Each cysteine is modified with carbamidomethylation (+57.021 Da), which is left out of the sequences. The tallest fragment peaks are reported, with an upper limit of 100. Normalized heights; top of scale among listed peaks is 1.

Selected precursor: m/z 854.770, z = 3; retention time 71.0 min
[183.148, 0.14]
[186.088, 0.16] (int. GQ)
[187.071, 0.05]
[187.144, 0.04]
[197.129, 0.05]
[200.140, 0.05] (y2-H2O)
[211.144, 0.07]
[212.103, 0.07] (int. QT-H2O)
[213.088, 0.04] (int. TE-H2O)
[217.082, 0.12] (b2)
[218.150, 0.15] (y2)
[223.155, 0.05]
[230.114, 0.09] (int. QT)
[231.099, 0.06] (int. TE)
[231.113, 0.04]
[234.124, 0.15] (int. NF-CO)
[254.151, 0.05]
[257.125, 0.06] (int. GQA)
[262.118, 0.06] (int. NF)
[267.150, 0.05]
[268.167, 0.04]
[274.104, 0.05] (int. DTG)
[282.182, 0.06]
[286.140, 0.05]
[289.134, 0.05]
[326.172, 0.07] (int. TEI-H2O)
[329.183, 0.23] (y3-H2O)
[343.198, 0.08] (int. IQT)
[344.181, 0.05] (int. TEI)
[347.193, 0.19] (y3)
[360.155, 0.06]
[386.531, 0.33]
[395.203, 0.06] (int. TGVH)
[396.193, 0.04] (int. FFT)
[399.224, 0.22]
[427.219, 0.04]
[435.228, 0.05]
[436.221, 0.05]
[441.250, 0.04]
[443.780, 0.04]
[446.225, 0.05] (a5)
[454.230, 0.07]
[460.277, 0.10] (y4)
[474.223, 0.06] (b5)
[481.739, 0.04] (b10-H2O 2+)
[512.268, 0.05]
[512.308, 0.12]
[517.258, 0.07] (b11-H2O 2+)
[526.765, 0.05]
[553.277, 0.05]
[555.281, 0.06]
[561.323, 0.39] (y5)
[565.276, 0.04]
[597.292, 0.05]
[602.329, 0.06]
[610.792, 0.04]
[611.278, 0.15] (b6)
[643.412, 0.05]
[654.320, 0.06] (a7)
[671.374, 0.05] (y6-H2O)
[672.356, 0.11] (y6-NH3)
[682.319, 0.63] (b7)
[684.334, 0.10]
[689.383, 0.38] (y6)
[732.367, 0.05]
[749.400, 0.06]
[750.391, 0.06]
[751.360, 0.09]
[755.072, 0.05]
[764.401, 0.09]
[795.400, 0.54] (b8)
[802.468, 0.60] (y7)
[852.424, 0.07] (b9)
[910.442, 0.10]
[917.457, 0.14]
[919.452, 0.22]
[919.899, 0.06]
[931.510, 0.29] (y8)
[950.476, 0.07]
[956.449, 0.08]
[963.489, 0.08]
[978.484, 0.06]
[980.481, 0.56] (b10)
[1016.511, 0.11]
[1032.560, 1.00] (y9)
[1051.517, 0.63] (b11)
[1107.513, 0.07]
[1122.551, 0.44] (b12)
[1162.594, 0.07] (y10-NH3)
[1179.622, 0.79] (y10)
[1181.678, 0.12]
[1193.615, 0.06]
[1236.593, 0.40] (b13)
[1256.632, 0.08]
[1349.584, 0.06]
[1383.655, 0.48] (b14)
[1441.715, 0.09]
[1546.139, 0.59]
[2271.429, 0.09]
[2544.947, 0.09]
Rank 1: TDTGVHAIGQAANFFTEIQTIEAK, high
Modifications: none
Monoisotopic mass: 2561.2762 Da
Backbone bonds with an ion: 19 of 23
From protein: tRNA pseudouridine synthase A (truA, A0AAE6IVE2)
Observed mass: 2561.288 Da
Order not shown by the fragments: T1-D2, T3-V5, A23-K24

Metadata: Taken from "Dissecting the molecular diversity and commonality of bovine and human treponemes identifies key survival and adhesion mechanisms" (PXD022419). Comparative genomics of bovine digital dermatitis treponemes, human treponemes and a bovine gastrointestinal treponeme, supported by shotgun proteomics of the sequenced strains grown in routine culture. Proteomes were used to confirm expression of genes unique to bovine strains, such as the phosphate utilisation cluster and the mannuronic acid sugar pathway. Experimental condition: organism: Treponema phagedenis; material: cell pellet. The protease used was trypsin. Instrument = Q Exactive.